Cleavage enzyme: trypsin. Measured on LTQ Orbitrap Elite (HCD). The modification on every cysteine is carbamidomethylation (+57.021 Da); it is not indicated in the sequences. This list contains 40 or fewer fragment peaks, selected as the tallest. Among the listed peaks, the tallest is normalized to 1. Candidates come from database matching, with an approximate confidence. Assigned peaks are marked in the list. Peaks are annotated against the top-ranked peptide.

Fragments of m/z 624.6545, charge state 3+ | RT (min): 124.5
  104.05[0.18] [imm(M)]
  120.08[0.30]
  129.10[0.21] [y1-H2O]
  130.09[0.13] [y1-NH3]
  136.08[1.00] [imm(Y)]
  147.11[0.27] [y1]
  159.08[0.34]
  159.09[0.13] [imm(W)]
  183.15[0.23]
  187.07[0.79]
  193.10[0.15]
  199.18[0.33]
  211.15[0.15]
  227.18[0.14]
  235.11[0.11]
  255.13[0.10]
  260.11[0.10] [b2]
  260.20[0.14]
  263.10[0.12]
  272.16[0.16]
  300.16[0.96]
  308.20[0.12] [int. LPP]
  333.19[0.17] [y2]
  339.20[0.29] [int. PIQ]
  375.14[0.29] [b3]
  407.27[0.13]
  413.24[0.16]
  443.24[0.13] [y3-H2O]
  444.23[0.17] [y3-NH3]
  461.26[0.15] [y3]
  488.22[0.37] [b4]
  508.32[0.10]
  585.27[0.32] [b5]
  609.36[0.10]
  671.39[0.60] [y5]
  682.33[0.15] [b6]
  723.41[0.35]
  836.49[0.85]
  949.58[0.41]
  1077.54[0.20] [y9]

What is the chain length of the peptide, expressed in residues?
It has 16 residues.

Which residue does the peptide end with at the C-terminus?
Lysine [K].

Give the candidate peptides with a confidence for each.
MQDLPPIGGYEPIQWK
Match confidence: 99%
Looks chimeric with: DALILNTTFLK/2 at m/z 624.87, with b2 187.07, y2 260.20, b3 300.16, y3 407.27, b4 413.24, y4 508.32, y5 609.36, y6 723.41, y7 836.49, y8 949.58